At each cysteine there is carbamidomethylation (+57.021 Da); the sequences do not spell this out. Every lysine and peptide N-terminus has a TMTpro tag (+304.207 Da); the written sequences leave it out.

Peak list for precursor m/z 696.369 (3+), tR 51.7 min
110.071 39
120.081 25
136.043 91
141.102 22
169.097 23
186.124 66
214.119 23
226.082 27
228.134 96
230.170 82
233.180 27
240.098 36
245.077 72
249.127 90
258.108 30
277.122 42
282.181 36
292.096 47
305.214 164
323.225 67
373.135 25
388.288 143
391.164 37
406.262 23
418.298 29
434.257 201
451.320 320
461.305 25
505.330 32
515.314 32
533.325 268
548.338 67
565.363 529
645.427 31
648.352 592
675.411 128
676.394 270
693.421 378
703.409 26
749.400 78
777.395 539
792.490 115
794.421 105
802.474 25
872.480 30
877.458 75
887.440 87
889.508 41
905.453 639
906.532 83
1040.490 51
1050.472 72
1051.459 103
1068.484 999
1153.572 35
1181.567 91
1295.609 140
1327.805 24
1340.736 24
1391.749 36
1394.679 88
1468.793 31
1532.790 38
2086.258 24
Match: EVDEQM(+31.99)LNVQNK (prob. 0.90)
Modifications: dioxidation on M6; Monoisotopic mass: 2086.0862 Da; Residues the ladder does not order: none
Assignments: 186.124 (int. NV-CO) | 214.119 (int. NV) | 228.134 (int. LN) | 240.098 (int. EQ-H2O) | 245.077 (int. DE) | 249.127 (int. M(+31.99)L-CO) | 258.108 (int. EQ) | 277.122 (int. M(+31.99)L) | 292.096 (int. QM(+31.99)) | 305.214 (cleaved tag) | 373.135 (int. DEQ) | 391.164 (int. M(+31.99)LN) | 406.262 (a1) | 434.257 (b1) | 451.320 (y1) | 505.330 (a2) | 515.314 (b2-H2O) | 533.325 (b2) | 548.338 (y2-NH3) | 565.363 (y2) | 648.352 (b3) | 675.411 (y3-H2O) | 676.394 (y3-NH3) | 693.421 (y3) | 749.400 (a4) | 777.395 (b4) | 792.490 (y4) | 877.458 (a5) | 887.440 (b5-H2O) | 889.508 (y5-NH3) | 905.453 (b5) | 906.532 (y5) | 1040.490 (a6) | 1050.472 (b6-H2O) | 1051.459 (b6-NH3) | 1068.484 (b6) | 1153.572 (a7) | 1181.567 (b7) | 1295.609 (b8) | 1394.679 (b9)

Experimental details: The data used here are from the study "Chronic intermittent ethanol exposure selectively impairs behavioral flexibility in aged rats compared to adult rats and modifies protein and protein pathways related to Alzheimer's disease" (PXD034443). Species: Rattus norvegicus. Experimental condition: material: hippocampus; time: young adult (8 weeks old at start); tmt mix: ethanol gavage and water gavage rats; fraction: 16. Protease for the digest: trypsin. Instrument | Q Exactive HF.